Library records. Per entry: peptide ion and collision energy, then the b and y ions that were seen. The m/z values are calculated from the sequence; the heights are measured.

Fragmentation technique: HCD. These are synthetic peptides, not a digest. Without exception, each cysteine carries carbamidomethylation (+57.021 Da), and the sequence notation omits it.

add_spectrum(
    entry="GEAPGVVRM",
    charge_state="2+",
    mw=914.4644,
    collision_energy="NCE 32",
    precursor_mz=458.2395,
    mz_array=[329.6889, 658.3705, 561.3177, 187.0713, 729.4076, 405.2278, 504.2963, 258.1085, 365.2074, 306.1594, 150.0583],
    intensity_array=[100, 78, 53, 49, 15, 10, 9, 7, 5, 3, 2],
    ion=["y_6++", "y_6", "y_5", "b_2", "y_7", "y_3", "y_4", "b_3", "y_7++", "y_2", "y_1"]
)

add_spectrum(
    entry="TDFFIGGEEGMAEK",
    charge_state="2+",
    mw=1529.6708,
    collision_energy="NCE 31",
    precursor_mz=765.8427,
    mz_array=[907.3826, 364.1503, 1020.4666, 217.0819, 1167.5350, 850.3611, 511.2187, 347.1925, 535.2545, 664.2971, 147.1128, 276.1554, 478.2330, 793.3397, 1314.6035, 624.3028],
    intensity_array=[100, 62, 48, 30, 20, 19, 15, 12, 12, 10, 6, 4, 4, 4, 3, 3],
    ion=["y_9", "b_3", "y_10", "b_2", "y_11", "y_8", "b_4", "y_3", "y_5", "y_6", "y_1", "y_2", "y_4", "y_7", "y_12", "b_5"]
)

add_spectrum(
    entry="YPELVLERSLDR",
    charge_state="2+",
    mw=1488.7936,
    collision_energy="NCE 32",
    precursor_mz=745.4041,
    mz_array=[175.1190, 1315.6892, 550.8248, 663.8724, 390.1660, 261.1234, 503.2500, 646.3631, 615.3461, 490.2620, 602.3184, 290.1459, 1000.5462, 888.4897, 494.2827, 775.4057, 1229.6848, 1087.5782, 1200.6624],
    intensity_array=[100, 64, 45, 41, 15, 11, 11, 10, 10, 9, 8, 5, 4, 4, 3, 3, 2, 2, 2],
    ion=["y_1", "b_11", "y_9++", "y_11++", "b_3", "b_2", "b_4", "y_5", "y_10++", "y_4", "b_5", "y_2", "b_8", "y_7", "y_8++", "y_6", "y_10", "b_9", "b_10"]
)

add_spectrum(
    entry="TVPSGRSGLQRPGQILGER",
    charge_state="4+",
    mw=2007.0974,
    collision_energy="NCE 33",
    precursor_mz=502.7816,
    mz_array=[603.3344, 570.9835, 201.1234, 541.9728, 175.1190, 598.3307, 361.1830, 474.2671, 869.4839, 435.2456, 705.8942, 577.3254, 662.3782, 636.3572, 513.2961, 237.6372, 304.1616, 772.4312, 570.3176, 715.4097, 633.8675, 181.0951],
    intensity_array=[100, 21, 7, 3, 3, 2, 2, 2, 1, 1, 1, 1, 1, 1, 1, 1, 1, 1, 1, 1, 1, 1],
    ion=["y_17+++", "y_16+++", "b_2", "y_15+++", "y_1", "b_6", "y_3", "y_4", "y_8", "y_8++", "y_13++", "y_10++", "y_12++", "y_18+++", "y_9++", "y_4++", "y_2", "y_7", "b_11++", "y_6", "y_11++", "y_3++"]
)

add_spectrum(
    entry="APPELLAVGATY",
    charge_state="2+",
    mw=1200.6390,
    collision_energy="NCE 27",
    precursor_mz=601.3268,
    mz_array=[182.0812, 283.1288, 919.5247, 791.4662, 848.4876, 621.3607, 692.3978, 169.0972, 508.2766, 1020.5724, 510.2558, 411.1874, 581.2930, 354.1660, 395.1925],
    intensity_array=[100, 59, 43, 43, 31, 29, 29, 16, 13, 11, 6, 5, 5, 3, 2],
    ion=["y_1", "y_2", "b_10", "b_8", "b_9", "b_6", "b_7", "b_2", "b_5", "b_11", "y_5", "y_4", "y_6", "y_3", "b_4"]
)

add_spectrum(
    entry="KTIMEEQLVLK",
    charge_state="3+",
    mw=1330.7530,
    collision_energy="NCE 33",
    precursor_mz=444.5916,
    mz_array=[147.1128, 260.1969, 343.2340, 472.3493, 359.2653, 474.2745, 603.3171, 600.4079, 729.4505, 230.1499, 732.3597, 860.4182, 858.4931, 551.8124, 973.5023],
    intensity_array=[100, 86, 39, 39, 38, 28, 24, 20, 13, 12, 11, 9, 7, 5, 4],
    ion=["y_1", "y_2", "b_3", "y_4", "y_3", "b_4", "b_5", "y_5", "y_6", "b_2", "b_6", "b_7", "y_7", "y_9++", "b_8"]
)